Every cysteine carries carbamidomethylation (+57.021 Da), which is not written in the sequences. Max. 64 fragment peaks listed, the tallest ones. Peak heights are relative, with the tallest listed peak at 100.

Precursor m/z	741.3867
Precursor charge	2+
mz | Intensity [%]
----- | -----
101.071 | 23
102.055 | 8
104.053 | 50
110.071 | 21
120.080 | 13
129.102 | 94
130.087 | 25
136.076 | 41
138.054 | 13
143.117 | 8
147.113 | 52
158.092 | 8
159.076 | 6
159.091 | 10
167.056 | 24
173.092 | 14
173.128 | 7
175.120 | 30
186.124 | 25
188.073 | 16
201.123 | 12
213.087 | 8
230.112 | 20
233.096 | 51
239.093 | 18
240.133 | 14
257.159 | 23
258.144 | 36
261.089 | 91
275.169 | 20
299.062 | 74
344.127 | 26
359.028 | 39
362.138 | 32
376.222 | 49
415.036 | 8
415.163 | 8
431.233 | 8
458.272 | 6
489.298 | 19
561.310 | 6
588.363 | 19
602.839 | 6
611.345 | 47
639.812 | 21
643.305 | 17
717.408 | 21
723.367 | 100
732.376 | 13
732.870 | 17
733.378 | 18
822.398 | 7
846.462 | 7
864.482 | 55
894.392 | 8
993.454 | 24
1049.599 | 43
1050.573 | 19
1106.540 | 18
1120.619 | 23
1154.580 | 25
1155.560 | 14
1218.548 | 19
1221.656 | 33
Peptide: METAGKFEVLTQK
Match confidence: confident
Runners-up: nothing close
Molecular formula: C65H108N16O21S
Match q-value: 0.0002
Protein: Variant surface glycoprotein MITAT 1.2 (P26332)
Location: 378-390
Neutral mass: 1480.759 Da
Assignments: 101.071: imm Q, 102.055: imm E, 104.053: imm M, 120.080: imm F, 129.102: y1-H2O, 130.087: y1-NH3, 147.113: y1, 173.092: internal TA, 186.124: internal GK, 230.112: internal TQ, 233.096: a2, 257.159: y2-H2O, 258.144: y2-NH3, 261.089: b2, 275.169: y2, 344.127: b3-H2O, 362.138: b3, 376.222: y3, 415.163: b4-H2O, 489.298: y4, 588.363: y5, 602.839: y11-NH3++, 611.345: y11++, 717.408: y6, 732.376: precursor-H2O++, 732.870: precursor-NH3++, 846.462: y7-H2O, 864.482: y7, 894.392: b8, 993.454: b9, 1049.599: y9, 1106.540: b10, 1120.619: y10, 1221.656: y11

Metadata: Sample: Trypanosoma brucei. The peptides result from digestion with trypsin. For these measurements the instrument was Q Exactive. Multiply charged fragments may be listed at their singly charged m/z, since the data were charge-deconvoluted.